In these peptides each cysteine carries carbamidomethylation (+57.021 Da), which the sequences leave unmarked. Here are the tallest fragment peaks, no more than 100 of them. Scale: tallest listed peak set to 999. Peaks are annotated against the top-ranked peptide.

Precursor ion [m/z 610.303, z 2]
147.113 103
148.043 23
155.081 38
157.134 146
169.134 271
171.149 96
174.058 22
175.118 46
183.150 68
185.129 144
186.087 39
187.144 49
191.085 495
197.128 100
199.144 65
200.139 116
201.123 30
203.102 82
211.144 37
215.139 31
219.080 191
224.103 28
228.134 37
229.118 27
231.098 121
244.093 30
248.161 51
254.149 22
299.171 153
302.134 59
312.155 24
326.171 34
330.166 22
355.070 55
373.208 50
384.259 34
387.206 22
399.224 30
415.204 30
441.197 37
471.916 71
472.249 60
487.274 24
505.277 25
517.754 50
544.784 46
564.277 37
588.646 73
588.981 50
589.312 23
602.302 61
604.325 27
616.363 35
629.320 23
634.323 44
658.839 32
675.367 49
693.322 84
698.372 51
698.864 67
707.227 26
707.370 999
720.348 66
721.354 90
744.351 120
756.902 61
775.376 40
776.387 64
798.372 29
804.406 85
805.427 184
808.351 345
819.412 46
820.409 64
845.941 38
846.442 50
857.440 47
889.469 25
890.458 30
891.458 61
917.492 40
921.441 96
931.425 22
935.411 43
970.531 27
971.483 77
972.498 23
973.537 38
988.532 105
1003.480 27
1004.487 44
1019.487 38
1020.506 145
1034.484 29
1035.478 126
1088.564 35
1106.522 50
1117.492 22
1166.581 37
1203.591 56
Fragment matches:
808.35 y6
299.17 b3
157.13 a2
185.13 b2
1035.48 y8
744.35 y6-CH4SO
921.44 y7
693.32 y5
971.48 y8-CH4SO
1106.52 y9
857.44 y7-CH4SO
175.12 y1
564.28 y4
Sequence: LANIDEEM(+15.99)LR
Posterior probability: 99%
Modifications: oxidation on M8
Calculated mass: 1218.5914 Da
Backbone bonds with an ion: 7 of 9
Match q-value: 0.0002
From protein: Arginine--tRNA ligase, cytoplasmic (RARS1, A7YW98)
Neutral mass: 1218.591 Da
Order not fixed by the main ion series: E7-L9
Probable second peptide in the scan: M(+15.99)APVPLDDSNRPASLTK (3+, m/z 609.98): y1 147.11, b2 219.08, y2 248.16, b4 415.20, y6 616.36, y9 973.54, y10 1088.56, y11 1203.59

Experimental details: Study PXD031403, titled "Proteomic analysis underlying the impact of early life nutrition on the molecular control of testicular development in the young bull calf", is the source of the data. Derived from Bos taurus. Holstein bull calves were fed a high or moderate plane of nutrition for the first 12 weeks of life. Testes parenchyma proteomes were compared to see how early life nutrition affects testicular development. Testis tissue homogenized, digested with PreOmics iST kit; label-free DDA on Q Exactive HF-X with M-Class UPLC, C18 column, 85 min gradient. The sample: material: testes parenchyma. The sample was digested using trypsin. The experiment used HCD for fragmentation.